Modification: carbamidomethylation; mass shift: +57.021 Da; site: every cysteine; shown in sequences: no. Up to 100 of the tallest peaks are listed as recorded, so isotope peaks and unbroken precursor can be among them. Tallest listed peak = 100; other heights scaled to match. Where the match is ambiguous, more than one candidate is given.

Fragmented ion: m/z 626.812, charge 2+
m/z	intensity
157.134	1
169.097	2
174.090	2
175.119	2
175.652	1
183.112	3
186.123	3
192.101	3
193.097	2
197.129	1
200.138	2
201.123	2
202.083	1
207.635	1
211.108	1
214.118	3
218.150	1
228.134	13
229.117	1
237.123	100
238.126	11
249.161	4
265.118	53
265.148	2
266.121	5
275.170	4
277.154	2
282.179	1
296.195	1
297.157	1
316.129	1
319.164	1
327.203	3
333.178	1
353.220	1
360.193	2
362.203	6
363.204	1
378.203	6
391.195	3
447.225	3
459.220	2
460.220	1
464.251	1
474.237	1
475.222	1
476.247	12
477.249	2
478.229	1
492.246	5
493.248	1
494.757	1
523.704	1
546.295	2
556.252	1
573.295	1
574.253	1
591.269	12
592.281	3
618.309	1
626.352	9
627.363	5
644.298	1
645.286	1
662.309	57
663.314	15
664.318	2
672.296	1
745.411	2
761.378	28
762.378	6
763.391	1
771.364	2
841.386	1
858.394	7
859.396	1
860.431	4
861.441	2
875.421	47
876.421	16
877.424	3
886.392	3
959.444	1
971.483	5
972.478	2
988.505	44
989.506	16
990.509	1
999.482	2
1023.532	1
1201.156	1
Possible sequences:
#1 TYLNVADNSGAK 99%
Modified residues: none; Monoisotopic mass: 1251.6095 Da; Backbone bonds with an ion: 9 of 11; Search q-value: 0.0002; Protein match: Large ribosomal subunit protein uL14 (rplN, O67570); Location: 6-17; Organism: Aquifex aeolicus; Peptide ends: one end was not made by the enzyme; Stretches of unproven order: T1-Y2, A11-K12
Matched peaks:
y2: 218.150
y3: 275.170
y4: 362.203
y5: 476.247
y6: 591.269
y7: 662.309
y8: 761.378
y9: 875.421
y10: 988.505
y10++: 494.757
b2: 265.118
b3: 378.203
b4: 492.246
y2-H2O: 200.138
y2-NH3: 201.123
y5-NH3: 459.220
y7-H2O: 644.298
y7-NH3: 645.286
y9-NH3: 858.394
y10-NH3: 971.483
b3-H2O: 360.193
b4-H2O: 474.237
b4-NH3: 475.222
a2: 237.123
a4: 464.251
int. NV-CO: 186.123
int. NS: 202.083
int. NV: 214.118
int. LN: 228.134
int. YL-CO: 249.161
int. YL: 277.154
int. LNV: 327.203
int. YLN: 391.195
a2 M+1: 238.126
b2 M+1: 266.121
y4 M+1: 363.204
y5-NH3 M+1: 460.220
y5 M+1: 477.249
b4 M+1: 493.248
y7 M+1: 663.314
y7 M+2: 664.318
y8 M+1: 762.378
y9-NH3 M+1: 859.396
y9 M+1: 876.421
y9 M+2: 877.424
y10 M+1: 989.506
y10 M+2: 990.509

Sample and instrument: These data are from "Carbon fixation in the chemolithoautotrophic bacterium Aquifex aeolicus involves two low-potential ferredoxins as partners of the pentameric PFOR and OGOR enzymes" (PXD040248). organism=Aquifex aeolicus. Sample conditions: strain: VF5; material: cells; medium: SME mineral medium with thiosulfate under H2/CO2; time: late exponential phase; extract: total protein extract (5% SDS), S-Trap digestion. Enzymatic digestion was performed using trypsin. Spectra from Q Exactive, fragmentation method HCD.